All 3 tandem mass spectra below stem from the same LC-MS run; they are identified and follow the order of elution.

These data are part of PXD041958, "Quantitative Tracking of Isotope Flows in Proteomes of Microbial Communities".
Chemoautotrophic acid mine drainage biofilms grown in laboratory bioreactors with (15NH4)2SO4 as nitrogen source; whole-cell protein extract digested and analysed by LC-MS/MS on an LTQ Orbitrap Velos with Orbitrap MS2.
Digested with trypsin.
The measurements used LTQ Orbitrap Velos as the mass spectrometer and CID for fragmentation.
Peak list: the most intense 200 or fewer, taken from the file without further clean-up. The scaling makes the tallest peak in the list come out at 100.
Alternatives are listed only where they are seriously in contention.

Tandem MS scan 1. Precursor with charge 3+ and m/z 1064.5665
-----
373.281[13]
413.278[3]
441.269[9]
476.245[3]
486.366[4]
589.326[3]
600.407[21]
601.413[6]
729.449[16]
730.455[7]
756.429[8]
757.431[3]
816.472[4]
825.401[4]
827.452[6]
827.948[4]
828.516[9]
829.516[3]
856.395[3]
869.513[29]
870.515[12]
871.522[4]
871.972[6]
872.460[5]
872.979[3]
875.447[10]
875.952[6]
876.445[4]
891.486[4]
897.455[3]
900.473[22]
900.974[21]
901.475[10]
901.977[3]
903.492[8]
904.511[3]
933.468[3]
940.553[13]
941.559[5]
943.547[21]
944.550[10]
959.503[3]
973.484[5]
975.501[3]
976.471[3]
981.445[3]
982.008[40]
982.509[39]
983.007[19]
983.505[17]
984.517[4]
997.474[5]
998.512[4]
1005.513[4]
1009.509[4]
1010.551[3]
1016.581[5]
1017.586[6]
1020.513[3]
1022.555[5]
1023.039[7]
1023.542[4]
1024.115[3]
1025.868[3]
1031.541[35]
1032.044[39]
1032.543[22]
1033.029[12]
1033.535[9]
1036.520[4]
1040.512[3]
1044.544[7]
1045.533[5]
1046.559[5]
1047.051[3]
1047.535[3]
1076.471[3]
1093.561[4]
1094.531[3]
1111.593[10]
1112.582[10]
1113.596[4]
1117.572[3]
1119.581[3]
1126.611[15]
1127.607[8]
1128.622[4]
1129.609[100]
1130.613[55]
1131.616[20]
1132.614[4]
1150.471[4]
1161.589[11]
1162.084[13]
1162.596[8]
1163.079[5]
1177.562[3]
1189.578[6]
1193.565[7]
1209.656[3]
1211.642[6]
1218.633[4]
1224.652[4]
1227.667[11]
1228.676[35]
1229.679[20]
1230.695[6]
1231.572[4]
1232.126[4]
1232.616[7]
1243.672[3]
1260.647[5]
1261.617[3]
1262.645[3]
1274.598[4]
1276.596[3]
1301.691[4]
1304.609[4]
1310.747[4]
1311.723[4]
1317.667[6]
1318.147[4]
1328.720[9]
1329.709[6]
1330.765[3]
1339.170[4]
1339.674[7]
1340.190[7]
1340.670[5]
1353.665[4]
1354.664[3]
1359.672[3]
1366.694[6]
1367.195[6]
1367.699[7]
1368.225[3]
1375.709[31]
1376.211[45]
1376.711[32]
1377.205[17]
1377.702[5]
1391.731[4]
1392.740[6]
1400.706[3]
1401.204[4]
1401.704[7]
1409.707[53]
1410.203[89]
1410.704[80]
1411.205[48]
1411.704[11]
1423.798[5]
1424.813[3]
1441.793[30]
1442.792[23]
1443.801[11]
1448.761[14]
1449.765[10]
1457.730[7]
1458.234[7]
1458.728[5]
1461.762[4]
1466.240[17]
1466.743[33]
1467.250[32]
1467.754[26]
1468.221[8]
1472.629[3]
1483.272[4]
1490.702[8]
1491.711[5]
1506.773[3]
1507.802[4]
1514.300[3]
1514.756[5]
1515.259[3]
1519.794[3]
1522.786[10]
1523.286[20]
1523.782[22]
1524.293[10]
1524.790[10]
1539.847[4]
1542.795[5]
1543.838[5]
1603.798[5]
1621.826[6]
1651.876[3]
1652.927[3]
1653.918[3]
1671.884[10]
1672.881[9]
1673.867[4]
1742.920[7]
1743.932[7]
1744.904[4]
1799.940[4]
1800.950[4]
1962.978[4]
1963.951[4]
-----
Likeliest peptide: ILDVPFAIADATTLTEAGYVGEDVENIILK via the M+1 peak (confidence 0.99)
Elemental formula: C145H232N32O48
Theoretical neutral mass: 3189.6697 Da
Cleavages seen: 19 of 29
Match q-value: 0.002
Neutral mass: 3190.678 Da (M+1 peak)
Peak assignments:
  1129.609 y10
  1130.613 y10 isotope
  1376.211 y26^2 isotope
  1228.676 y11
  1376.711 y26^2 2nd isotope
  1375.709 y26^2
  1441.793 b14
  869.513 b8
  1442.792 b14 isotope
  943.547 y8
  600.407 y5
  1229.679 y11 isotope
  1131.616 y10 2nd isotope
  1377.205 y26^2 3rd isotope
  729.449 y6
  1126.611 b11
  1448.761 y13
  373.281 y3
  1162.084 y22^2 isotope
  940.553 b9
  870.515 b8 isotope
  1033.029 y19^2
  1443.801 b14 2nd isotope
  1227.667 b12
  1161.589 y22^2
  1111.593 y10-18
  1671.884 b16
  875.447 y16^2
  1449.765 y13 isotope
  1112.582 y10-17
  944.550 y8 isotope
  441.269 b4
  1328.720 b13
  1672.881 b16 isotope
  828.516 y7
  1033.535 y19^2 isotope
  756.429 b7
  1162.596 y22^2 2nd isotope
  1127.607 b11 isotope
  1743.932 b17 isotope
  730.455 y6 isotope
  1742.920 b17
  1367.699 y26-18^2 2nd isotope
  1211.642 y11-17
  601.413 y5 isotope
  1392.740 y12 isotope
  1366.694 y26-18^2
  875.952 y16^2 isotope
  1367.195 y26-18^2 isotope
  941.559 b9 isotope
  1391.731 y12
  486.366 y4
  1800.950 b18 isotope
  1132.614 y10 3rd isotope
  1799.940 b18
  871.522 b8 2nd isotope
  829.516 y7 isotope
  1519.794 y14
  413.278 a4
  757.431 b7 isotope
  1209.656 b12-18

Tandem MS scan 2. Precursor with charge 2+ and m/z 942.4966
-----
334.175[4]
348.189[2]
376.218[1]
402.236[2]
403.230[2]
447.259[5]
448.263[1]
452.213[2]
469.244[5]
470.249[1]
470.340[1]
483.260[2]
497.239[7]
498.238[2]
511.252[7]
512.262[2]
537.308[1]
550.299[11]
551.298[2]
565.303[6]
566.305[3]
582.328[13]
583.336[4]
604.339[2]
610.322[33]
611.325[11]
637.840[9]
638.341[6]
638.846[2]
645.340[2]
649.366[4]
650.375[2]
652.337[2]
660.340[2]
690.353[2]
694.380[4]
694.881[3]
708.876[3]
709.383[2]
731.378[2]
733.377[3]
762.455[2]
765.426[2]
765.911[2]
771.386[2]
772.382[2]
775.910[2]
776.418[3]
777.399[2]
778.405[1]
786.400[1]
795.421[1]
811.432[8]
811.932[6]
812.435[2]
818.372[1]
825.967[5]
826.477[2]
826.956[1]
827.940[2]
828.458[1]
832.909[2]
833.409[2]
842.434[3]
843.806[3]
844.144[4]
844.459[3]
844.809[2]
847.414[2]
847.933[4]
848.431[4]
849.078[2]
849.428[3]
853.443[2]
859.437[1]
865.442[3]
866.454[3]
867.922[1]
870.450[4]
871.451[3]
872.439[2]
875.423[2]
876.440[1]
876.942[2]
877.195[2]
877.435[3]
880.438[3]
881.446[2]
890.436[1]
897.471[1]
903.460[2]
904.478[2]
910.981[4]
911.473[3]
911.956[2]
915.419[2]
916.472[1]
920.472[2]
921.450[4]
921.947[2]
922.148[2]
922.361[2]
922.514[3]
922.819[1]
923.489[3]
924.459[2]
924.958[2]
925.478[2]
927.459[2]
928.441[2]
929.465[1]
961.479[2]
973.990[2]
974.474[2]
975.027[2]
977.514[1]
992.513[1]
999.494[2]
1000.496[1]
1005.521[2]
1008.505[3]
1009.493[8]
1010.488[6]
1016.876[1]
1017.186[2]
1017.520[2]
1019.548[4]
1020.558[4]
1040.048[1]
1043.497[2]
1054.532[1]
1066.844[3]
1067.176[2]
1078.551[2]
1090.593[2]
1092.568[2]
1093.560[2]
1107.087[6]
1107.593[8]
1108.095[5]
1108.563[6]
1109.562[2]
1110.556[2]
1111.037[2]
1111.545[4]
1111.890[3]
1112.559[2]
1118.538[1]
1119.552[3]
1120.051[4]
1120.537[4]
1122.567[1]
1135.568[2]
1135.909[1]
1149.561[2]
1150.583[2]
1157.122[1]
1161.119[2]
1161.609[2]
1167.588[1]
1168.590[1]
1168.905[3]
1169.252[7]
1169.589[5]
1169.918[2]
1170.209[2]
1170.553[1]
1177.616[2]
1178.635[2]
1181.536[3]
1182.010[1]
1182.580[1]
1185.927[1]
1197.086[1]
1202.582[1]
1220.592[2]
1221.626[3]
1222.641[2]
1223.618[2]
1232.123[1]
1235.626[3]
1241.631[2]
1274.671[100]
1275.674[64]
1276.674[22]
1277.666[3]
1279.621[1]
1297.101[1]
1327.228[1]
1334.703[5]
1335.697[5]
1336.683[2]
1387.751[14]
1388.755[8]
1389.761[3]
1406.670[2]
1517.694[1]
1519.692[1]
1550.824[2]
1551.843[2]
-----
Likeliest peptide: YVAYLPSAQEIVFLN[+0.9840]R (confidence 0.95)
Elemental formula: C89H134N20O25
Theoretical neutral mass: 1882.9829 Da
Precursor error: -2.3 ppm
Cleavages seen: 11 of 15
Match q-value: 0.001
Neutral mass: 1882.979 Da
Peak assignments:
  1274.671 y11
  1275.674 y11 isotope
  610.322 b5
  1276.674 y11 2nd isotope
  1387.751 y12
  582.328 a5
  611.325 b5 isotope
  550.299 y4
  637.840 y11^2
  1388.755 y12 isotope
  811.432 y14^2
  497.239 b4
  811.932 y14^2 isotope
  638.341 y11^2 isotope
  447.259 internal VAYL
  1335.697 b12 isotope
  469.244 a4
  1334.703 b12
  694.380 y12^2
  649.366 y5
  1019.548 y8
  583.336 a5 isotope
  334.175 b3
  1020.558 y8 isotope
  694.881 y12^2 isotope
  865.442 b8
  1235.626 b11
  776.418 y13^2 isotope
  1389.761 y12 2nd isotope
  775.910 y13^2
  1550.824 y13
  812.435 y14^2 2nd isotope
  1177.616 y10
  638.846 y11^2 2nd isotope
  348.189 internal AYL
  551.298 y4 isotope
  1090.593 y9
  762.455 y6
  498.238 b4 isotope
  403.230 y3
  650.375 y5 isotope
  470.249 a4 isotope
  448.263 internal VAYL isotope

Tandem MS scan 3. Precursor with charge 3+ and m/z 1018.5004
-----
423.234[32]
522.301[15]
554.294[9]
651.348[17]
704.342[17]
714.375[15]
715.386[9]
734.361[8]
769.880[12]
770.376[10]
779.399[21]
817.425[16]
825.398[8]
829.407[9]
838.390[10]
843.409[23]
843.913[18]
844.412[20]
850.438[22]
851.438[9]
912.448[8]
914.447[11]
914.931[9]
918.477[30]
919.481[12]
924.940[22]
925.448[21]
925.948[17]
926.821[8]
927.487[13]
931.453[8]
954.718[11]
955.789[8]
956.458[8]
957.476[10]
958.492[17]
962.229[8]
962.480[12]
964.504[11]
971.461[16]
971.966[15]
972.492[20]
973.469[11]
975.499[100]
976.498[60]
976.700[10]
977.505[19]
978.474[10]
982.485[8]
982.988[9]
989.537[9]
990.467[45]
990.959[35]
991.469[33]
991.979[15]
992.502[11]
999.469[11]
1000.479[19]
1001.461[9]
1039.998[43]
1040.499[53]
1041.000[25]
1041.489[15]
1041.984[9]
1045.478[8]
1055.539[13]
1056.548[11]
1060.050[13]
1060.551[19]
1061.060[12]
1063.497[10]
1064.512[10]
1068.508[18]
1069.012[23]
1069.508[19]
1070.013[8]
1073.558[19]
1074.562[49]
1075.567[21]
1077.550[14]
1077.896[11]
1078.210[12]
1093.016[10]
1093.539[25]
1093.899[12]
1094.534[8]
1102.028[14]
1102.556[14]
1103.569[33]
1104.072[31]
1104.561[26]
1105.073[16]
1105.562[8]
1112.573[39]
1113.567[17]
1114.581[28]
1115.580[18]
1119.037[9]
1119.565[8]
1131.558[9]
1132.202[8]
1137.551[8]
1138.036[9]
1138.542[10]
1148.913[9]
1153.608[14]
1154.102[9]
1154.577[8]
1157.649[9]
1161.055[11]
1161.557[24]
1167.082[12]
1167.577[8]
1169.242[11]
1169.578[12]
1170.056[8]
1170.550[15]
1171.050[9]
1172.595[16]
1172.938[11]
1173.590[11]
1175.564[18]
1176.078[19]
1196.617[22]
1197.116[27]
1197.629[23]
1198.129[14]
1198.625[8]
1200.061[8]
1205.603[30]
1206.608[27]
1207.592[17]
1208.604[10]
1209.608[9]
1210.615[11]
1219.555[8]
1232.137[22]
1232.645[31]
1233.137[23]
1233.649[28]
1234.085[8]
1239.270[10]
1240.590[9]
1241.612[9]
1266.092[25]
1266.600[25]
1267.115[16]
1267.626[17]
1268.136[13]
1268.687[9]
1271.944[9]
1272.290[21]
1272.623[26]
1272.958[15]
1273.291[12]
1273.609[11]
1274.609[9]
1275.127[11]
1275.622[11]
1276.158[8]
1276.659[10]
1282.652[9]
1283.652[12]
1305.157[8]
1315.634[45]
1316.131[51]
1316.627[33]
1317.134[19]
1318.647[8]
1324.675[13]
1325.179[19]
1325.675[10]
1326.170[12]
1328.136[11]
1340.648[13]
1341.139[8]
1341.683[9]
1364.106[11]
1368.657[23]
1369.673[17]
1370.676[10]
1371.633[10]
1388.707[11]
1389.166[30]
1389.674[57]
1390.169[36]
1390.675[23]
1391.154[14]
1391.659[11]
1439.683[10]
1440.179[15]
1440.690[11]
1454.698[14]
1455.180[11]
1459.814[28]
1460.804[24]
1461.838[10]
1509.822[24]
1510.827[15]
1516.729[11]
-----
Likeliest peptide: GLTGASGAVNVQGEEVQTFDEIAQEVFTR via the M+1 peak (confidence 0.90)
Elemental formula: C131H206N36O48
Theoretical neutral mass: 3051.4785 Da
Cleavages seen: 12 of 28
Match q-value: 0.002
Neutral mass: 3052.479 Da (M+1 peak)
Peak assignments:
  1074.562 y9-18
  990.467 y17-18^2
  1112.573 b13
  423.234 y3
  1161.557 y20-17^2
  850.438 y7
  1075.567 y9-18 isotope
  779.399 y6
  1207.592 y10
  1113.567 b13 isotope
  651.348 y5
  1170.550 y20^2 isotope
  714.375 b9
  522.301 y4
  1391.154 y26^2
  927.487 b11
  1055.539 b12
  1275.622 y23-17^2 isotope
  1056.548 b12 isotope
  1161.055 y20-18^2
  1210.615 y10 3rd isotope
  999.469 y17^2
  1275.127 y23-17^2
  1391.659 y26^2 isotope
  1063.497 y18^2
  1208.604 y10 isotope
  1171.050 y20^2 2nd isotope
  851.438 y7 isotope
  1241.612 b14
  1209.608 y10 2nd isotope
  1170.056 y20^2
  1318.647 y24-17^2